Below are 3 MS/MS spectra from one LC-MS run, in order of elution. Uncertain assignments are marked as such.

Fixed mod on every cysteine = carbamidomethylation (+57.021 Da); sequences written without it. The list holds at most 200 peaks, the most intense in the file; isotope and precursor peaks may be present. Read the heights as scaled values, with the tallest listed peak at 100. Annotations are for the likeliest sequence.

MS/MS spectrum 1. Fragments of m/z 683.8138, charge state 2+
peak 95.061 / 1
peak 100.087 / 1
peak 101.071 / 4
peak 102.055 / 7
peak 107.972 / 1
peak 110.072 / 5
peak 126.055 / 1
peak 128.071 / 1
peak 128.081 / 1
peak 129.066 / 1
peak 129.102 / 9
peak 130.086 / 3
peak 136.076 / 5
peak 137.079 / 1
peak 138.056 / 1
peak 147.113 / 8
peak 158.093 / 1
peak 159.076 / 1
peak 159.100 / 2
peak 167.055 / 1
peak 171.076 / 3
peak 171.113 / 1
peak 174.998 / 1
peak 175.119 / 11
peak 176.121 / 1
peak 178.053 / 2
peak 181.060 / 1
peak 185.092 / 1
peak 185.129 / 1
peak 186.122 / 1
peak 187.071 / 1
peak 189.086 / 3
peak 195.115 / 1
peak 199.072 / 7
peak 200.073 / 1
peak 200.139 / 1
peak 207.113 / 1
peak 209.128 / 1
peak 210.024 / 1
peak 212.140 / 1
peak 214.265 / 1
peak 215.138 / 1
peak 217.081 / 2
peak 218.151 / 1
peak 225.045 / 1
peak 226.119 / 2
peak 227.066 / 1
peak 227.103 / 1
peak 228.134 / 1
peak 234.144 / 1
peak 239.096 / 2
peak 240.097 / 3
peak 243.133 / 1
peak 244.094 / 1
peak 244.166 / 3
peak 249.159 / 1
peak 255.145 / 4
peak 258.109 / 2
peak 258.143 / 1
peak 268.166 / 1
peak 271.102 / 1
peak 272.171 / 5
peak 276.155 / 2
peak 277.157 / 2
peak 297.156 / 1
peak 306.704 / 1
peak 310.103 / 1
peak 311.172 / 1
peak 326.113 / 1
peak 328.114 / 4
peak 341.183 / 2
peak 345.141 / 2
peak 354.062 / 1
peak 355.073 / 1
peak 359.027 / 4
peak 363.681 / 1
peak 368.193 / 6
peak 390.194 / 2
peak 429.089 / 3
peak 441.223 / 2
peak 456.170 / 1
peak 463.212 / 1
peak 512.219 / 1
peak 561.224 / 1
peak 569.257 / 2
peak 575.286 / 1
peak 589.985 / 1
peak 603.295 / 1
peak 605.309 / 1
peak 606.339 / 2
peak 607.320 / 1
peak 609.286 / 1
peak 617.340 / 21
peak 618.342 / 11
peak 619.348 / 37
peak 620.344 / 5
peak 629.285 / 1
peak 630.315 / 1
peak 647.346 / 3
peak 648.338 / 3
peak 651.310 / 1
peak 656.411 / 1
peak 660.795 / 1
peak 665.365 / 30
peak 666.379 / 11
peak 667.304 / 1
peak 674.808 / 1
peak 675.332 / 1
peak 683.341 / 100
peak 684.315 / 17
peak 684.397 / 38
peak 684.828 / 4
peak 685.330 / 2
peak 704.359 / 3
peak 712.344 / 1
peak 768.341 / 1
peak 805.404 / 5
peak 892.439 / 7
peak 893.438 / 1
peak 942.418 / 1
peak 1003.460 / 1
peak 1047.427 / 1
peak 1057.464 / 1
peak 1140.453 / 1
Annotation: nothing assigned
Call: no reliable match
Neutral mass: 1365.613 Da

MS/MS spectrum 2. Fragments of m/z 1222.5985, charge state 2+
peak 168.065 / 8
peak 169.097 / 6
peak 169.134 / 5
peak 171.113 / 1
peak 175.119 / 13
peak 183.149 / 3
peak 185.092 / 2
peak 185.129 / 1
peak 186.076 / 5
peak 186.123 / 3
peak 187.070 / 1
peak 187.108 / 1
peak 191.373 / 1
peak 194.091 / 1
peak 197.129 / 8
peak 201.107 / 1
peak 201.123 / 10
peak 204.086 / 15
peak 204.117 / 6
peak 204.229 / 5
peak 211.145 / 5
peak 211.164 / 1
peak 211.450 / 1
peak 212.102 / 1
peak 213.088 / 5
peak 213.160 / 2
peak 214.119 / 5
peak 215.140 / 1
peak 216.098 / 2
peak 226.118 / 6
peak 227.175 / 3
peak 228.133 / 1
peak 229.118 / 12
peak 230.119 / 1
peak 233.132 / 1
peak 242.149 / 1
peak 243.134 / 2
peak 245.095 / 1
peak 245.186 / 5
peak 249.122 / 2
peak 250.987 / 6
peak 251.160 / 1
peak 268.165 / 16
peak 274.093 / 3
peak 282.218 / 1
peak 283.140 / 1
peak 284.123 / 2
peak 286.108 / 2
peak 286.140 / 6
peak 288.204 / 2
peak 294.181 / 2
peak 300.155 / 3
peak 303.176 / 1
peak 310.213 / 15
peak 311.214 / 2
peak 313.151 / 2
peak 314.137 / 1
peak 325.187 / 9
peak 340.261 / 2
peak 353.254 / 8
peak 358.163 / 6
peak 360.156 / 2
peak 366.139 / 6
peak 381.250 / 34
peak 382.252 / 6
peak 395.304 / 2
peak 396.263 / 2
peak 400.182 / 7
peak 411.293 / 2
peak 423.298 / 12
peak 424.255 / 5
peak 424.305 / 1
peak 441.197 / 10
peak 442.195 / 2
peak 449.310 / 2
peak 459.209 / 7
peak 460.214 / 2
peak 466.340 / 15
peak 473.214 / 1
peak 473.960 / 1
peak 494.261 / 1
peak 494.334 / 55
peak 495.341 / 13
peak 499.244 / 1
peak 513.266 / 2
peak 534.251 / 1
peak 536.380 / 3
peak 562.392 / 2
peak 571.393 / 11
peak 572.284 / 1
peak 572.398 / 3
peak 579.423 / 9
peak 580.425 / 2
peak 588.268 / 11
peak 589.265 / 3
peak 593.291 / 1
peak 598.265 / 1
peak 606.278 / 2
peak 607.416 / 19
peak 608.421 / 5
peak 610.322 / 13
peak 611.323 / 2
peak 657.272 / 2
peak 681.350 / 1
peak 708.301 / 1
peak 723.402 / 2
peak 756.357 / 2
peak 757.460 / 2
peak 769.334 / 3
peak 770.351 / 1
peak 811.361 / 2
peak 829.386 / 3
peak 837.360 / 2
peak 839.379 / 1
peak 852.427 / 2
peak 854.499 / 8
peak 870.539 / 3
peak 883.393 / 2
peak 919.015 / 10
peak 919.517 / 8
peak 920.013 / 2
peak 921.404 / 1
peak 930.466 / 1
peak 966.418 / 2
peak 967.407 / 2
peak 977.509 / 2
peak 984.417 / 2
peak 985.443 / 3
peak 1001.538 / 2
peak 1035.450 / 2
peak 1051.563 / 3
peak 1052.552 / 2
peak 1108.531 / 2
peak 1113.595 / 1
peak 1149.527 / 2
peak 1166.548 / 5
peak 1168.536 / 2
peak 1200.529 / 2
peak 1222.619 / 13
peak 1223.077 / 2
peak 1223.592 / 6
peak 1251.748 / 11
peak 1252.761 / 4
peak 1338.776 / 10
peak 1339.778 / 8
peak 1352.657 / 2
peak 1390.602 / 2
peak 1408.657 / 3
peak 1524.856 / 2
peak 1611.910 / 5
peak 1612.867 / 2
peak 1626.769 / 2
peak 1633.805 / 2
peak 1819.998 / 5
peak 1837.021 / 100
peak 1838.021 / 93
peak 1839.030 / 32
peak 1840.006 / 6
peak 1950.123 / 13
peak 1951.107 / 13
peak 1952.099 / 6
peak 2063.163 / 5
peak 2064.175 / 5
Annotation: nothing assigned
Call: none found
Neutral mass: 2443.182 Da
A peptide near this m/z would explain some peaks: APVIIIPQSSVSPNAVIADLGLIR, 2+, precursor 1222.23. Ions: 169.097 = b2+, 175.119 = y1+, 268.165 = b3+, 288.204 = y2+, 381.250 = b4+, 494.334 = b5+, 571.393 = y5+, 607.416 = b6+, 757.460 = y7+, 870.539 = y8+, 1251.748 = y12+, 1338.776 = y13+, 1611.910 = y16+, 1837.021 = y18+

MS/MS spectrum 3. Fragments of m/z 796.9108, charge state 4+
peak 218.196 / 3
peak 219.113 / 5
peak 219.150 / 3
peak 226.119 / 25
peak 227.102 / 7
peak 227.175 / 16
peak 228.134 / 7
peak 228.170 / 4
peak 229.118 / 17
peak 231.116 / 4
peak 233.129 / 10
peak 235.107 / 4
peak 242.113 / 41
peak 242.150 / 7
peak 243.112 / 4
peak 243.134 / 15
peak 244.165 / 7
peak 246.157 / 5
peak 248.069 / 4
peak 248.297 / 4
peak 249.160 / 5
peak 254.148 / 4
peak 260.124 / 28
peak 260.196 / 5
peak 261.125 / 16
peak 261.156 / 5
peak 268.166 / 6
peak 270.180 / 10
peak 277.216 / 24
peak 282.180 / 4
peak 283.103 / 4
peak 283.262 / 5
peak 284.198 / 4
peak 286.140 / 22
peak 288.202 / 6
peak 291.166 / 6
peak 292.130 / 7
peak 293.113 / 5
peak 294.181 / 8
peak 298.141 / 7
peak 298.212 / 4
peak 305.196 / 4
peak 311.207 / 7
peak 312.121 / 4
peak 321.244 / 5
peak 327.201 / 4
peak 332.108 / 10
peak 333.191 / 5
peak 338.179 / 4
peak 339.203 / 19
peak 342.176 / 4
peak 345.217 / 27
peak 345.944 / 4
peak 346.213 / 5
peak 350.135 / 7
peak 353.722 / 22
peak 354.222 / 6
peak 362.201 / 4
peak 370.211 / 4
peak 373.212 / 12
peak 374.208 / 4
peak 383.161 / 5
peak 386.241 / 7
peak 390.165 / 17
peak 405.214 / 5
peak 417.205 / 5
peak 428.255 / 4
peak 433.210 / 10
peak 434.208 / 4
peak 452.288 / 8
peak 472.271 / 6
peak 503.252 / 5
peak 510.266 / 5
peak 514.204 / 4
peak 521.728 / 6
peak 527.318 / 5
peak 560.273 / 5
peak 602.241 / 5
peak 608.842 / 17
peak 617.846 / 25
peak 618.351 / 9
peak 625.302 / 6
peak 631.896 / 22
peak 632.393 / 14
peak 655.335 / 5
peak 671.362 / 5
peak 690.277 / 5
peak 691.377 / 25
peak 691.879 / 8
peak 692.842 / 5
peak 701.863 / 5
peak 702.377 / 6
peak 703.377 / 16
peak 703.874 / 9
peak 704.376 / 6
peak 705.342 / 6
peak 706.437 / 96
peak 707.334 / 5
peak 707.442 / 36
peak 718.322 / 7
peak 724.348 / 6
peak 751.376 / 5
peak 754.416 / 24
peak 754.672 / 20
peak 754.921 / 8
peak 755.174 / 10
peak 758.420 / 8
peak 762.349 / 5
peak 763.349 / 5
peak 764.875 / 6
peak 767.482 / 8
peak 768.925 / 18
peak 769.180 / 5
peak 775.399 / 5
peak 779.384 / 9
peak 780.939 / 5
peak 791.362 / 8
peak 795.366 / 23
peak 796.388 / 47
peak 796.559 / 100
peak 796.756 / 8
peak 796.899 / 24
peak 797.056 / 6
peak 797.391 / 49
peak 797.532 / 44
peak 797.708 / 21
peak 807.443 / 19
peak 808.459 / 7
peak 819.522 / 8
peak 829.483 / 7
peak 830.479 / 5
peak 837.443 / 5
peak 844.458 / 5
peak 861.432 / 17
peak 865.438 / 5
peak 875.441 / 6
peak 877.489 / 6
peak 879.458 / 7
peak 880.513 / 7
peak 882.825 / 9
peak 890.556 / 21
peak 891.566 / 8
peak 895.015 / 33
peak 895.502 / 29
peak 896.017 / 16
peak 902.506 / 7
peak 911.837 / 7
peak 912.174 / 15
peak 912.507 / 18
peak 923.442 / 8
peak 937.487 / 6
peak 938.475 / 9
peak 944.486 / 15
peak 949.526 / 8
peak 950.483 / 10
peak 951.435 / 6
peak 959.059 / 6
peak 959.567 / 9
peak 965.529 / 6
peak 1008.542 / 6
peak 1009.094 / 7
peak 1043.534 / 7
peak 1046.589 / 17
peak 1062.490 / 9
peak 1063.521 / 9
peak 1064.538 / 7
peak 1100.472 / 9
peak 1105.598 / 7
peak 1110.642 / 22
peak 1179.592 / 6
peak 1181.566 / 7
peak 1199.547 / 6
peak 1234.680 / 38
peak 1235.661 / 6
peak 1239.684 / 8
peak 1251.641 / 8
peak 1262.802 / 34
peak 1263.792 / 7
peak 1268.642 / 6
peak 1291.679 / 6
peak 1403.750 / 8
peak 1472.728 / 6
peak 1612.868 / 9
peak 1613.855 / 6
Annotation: nothing assigned
Call: no confident match
Neutral mass: 3183.614 Da

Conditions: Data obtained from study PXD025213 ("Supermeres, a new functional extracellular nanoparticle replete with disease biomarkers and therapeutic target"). Organism: Homo sapiens. Extracellular nanoparticles (small extracellular vesicles, non-vesicular fractions, exomeres and supermeres) were isolated from DiFi colorectal cancer cells by sequential ultracentrifugation and iodixanol gradients. Their proteomes were compared by LC-MS/MS to define the protein content of supermeres. Protease for the digest: trypsin. How were the spectra acquired? On Q Exactive Plus, using HCD.